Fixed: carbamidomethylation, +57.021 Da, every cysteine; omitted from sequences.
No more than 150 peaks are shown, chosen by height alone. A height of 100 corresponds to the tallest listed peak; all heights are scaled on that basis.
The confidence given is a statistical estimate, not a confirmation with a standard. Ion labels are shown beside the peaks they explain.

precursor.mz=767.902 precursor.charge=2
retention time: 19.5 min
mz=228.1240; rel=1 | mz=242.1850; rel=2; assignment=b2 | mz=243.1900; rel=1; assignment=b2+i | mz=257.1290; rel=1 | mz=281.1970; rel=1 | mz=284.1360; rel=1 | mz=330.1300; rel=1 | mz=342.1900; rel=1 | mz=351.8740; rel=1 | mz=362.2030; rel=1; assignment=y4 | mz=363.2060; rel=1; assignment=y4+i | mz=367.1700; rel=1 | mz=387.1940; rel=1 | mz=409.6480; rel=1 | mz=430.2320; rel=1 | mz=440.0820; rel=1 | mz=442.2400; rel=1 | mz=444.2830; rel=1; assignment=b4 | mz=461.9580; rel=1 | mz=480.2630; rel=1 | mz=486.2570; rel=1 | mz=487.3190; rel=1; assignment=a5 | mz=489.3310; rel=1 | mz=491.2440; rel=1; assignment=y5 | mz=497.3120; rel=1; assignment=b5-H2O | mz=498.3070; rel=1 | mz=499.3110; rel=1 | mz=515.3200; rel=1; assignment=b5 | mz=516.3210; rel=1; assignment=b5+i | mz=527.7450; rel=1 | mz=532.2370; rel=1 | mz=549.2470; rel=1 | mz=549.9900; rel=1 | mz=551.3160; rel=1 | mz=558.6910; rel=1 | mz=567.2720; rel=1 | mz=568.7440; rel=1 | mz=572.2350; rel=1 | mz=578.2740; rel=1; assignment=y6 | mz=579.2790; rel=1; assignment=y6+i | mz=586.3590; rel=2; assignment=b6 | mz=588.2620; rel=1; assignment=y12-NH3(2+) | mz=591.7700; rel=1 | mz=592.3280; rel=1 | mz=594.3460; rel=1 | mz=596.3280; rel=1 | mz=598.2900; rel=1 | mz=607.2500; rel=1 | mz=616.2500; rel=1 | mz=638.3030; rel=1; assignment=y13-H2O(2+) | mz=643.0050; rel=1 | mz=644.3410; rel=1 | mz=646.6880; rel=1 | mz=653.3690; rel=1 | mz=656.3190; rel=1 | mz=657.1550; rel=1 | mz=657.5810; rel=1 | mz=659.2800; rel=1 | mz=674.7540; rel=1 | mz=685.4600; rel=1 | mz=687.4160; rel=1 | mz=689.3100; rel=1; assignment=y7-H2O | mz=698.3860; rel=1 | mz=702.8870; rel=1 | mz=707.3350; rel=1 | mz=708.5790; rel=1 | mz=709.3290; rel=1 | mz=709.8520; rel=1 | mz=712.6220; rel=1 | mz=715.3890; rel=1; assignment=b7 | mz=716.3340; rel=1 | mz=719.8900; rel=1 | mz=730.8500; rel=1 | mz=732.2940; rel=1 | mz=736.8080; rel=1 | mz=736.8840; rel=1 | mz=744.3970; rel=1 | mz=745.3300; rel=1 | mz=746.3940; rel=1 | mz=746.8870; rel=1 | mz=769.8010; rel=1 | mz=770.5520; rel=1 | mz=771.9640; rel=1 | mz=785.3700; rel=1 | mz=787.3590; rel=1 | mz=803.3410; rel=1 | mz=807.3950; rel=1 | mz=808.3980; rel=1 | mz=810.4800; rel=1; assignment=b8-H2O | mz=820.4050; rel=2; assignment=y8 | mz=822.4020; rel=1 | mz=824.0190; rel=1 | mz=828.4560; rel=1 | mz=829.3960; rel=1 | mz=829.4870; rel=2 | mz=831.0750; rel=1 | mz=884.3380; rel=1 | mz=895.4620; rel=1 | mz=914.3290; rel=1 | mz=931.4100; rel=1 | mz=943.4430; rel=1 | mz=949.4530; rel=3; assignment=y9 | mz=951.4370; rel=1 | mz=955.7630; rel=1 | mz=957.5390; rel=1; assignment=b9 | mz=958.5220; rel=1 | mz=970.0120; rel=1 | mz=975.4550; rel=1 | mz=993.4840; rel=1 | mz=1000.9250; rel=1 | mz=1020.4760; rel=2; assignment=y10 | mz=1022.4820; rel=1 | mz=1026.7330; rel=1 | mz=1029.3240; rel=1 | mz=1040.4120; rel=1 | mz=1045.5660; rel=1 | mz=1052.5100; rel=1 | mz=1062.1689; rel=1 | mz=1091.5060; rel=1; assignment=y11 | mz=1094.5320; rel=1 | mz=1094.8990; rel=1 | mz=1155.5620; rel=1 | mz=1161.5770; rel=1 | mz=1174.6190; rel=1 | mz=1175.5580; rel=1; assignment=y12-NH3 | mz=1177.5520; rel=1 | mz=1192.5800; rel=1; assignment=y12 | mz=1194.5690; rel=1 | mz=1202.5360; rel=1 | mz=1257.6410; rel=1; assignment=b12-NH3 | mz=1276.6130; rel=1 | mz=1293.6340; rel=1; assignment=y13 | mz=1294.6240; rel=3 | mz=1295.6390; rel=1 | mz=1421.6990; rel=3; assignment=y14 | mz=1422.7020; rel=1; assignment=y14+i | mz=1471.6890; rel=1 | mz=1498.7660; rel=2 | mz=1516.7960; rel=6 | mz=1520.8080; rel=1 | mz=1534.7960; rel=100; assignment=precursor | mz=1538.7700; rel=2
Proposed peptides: {"LKTTAAELESETGGK": "near certain, 99%"}
Calculated monoisotopic mass: 1533.7886 Da
Matched intensity: 70%
Bonds covered: 10 of 14
Order not fixed by the main ion series: L8-E9, T12-K15

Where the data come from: Origin (species): Flavobacterium johnsoniae. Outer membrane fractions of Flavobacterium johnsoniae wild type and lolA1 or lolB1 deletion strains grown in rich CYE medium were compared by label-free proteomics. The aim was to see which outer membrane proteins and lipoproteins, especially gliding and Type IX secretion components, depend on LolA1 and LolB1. Membranes pelleted by ultracentrifugation, inner membrane solubilized with N-lauroylsarcosine; FASP trypsin digestion; nanoElute2 60 min gradient, C18 25 cm column; timsTOF Pro PASEF; PEAKS label-free quantification. enzyme=trypsin. Source instrument: timsTOF Pro.